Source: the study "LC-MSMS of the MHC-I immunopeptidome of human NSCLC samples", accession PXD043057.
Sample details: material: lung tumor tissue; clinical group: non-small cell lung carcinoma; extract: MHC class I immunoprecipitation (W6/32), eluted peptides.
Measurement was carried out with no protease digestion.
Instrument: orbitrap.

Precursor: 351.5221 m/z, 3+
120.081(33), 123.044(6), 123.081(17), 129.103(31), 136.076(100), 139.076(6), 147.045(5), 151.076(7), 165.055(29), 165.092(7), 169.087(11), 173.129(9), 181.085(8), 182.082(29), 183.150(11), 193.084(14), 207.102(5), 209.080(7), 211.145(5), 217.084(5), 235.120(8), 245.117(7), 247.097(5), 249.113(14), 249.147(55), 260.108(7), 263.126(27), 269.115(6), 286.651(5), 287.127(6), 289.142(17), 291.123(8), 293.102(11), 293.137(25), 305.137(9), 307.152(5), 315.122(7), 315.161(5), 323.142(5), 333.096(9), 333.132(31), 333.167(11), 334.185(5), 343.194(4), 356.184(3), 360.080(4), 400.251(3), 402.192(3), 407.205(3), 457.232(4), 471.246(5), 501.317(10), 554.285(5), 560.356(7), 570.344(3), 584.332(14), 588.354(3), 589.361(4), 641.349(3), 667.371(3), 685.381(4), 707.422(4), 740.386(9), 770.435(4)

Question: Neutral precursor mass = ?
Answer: The m/z less the proton mass (1.00728), all multiplied by 3, is 1051.544 Da.

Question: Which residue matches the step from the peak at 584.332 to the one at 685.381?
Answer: The interval measures 101.049 and matches threonine (T), residue mass 101.048.

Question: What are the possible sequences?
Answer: LPHVHTVSY (99%)

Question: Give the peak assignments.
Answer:
y1 182.08
y2 269.12
b2 211.15
b5 584.33
b6 685.38
b6 2+ 343.19
b6-H2O 667.37
b6-H2O 2+ 334.19
a2 183.15
int(PHVH) 471.25
Y immonium 136.08

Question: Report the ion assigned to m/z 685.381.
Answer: m/z 685.381 is identified as b6, representing the first 6 residues (LPHVHT), charge 1+.

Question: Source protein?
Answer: Tripeptidyl-peptidase 1 (TPP1, O14773), residues 317 to 325.